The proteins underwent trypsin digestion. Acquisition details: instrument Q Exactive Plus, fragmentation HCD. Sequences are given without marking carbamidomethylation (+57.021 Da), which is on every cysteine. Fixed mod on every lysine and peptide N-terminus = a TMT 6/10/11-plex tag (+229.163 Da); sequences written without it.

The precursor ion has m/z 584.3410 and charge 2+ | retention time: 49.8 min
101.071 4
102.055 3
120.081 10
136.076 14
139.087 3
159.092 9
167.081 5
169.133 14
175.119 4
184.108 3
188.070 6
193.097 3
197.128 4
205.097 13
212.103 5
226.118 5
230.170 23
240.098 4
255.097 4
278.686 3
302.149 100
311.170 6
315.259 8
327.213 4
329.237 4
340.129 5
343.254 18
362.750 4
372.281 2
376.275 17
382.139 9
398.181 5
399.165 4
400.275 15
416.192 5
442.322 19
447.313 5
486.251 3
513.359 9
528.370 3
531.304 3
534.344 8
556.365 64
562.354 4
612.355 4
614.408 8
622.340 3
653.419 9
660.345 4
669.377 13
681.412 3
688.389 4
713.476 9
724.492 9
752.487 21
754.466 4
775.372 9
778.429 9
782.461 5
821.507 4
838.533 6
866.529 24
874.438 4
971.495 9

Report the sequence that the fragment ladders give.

From precursor m/z 584.3410 and charge 2+, the neutral mass comes to 1166.667 Da.

y ladder, read from the C-terminal end, beginning with water plus a proton (19.018):
y1 205.097: +186.079 = W
y2 302.149: +97.052 = P
y3 416.192: +114.043 = N
Whole peptide (MH+) minus the last y ion: 751.48 = a gap that this step does not resolve

From a start of one proton (1.007), the b ions read from the N-terminal end:
b1 343.254: +342.247 = L/I with the terminal +229.16
b2 442.322: +99.068 = V
b3 556.365: +114.043 = N
b4 653.419: +97.054 = P
b5 752.487: +99.068 = V
b6 866.529: +114.042 = N
From the final b ion to the full peptide (MH+, water subtracted): 283.14 = possibly P + W

The assignment is IVNPVNPW, and calculation gives its mass as 1166.665 Da. The mass differences alone cannot distinguish L from I.

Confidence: 99%
Fragment ions:
159.092 imm W
169.133 internal PV-CO
184.108 internal NP-CO
197.128 internal PV
205.097 y1
212.103 internal NP
230.170 whole tag
302.149 y2
311.170 internal VNP
315.259 a1
343.254 b1
398.181 y3-H2O
399.165 y3-NH3
416.192 y3
442.322 b2
528.370 a3
556.365 b3
653.419 b4
724.492 a5
752.487 b5
838.533 a6
866.529 b6